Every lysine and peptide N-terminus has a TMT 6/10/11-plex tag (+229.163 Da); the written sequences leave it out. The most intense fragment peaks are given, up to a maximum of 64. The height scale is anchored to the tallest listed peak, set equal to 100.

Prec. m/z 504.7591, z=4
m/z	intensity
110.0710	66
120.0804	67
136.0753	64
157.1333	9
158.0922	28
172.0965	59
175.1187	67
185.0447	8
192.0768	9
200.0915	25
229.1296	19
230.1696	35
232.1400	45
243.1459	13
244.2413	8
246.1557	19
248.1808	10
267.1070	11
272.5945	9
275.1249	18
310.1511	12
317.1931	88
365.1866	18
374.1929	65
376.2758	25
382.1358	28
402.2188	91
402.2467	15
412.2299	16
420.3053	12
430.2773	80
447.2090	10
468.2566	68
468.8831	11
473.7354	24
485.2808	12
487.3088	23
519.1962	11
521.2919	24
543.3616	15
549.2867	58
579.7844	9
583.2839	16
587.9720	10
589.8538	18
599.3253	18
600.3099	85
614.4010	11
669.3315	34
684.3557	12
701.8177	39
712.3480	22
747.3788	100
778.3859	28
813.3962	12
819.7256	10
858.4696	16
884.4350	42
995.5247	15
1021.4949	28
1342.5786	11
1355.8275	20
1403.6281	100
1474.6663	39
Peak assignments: 402.2188: b2; 317.1931: y3; 430.2773: y4; 120.0804: immonium F; 175.1187: y1; 110.0710: immonium H; 136.0753: immonium Y; 549.2867: b3; 884.4350: b6; 701.8177: b10²⁺; 230.1696: cleaved tag; 158.0922: y1-NH3; 1021.4949: b7; 382.1358: internal HED; 521.2919: a3; 712.3480: b4; 229.1296: y2-NH3; 246.1557: y2; 275.1249: internal HH; 858.4696: y8; 543.3616: y5; 995.5247: y9; 684.3557: a4; 310.1511: internal TAH; 813.3962: b5; 614.4010: y6; 519.1962: internal HHED; 267.1070: internal HE; 447.2090: internal TAHH; 579.7844: b8²⁺
Hits:
* GDFYTAHHEDALLAAR | 0.99
Calculated mass: 2015.0064 Da
Mass error: +0.5 ppm
Intensity explained: 51%
Bonds covered: 13 of 15
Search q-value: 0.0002
Organism: Canis lupus
Order taken from the database: G1-D2, E9-D10

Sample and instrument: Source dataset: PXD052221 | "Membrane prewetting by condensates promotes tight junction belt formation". organism=Canis lupus familiaris. Time-resolved APEX2 proximity proteomics of ZO-1 in MDCK-II cells after a calcium switch, to follow how tight junction composition changes during belt assembly. Samples are compared with the calcium-depleted state (time zero) using TMT10plex labelling. Proteins were digested with trypsin. The peptides were measured on Orbitrap Fusion Lumos.